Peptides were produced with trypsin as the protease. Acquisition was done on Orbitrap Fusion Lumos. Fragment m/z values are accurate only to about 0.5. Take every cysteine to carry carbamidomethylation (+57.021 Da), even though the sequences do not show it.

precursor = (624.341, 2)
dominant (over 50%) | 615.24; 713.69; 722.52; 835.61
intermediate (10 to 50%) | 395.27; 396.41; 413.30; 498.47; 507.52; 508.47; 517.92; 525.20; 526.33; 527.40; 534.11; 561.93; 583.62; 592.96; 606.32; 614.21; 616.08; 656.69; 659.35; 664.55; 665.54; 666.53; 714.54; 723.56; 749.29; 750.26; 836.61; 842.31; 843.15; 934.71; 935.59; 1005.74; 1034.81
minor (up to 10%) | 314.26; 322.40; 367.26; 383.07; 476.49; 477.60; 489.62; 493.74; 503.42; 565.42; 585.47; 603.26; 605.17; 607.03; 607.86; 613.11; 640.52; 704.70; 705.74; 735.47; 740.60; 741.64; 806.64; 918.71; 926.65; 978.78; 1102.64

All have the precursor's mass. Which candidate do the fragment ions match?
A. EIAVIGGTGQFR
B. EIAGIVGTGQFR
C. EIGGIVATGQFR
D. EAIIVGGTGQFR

A; EIAVIGGTGQFR.

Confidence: 0.99
Fragment assignments:
314.26 b_3
322.40 y_2
395.27 b_4-H2O
413.30 b_4
498.47 a_5
503.42 y_10++
507.52 y_4
508.47 b_5-H2O
526.33 b_5
527.40 b_5 13C
565.42 b_6-H2O
583.62 b_6
615.24 precursor-H2O++
640.52 b_7
665.54 y_6
666.53 y_6 13C
722.52 y_7
723.56 y_7 13C
741.64 b_8
835.61 y_8
836.61 y_8 13C
926.65 b_10
934.71 y_9
1005.74 y_10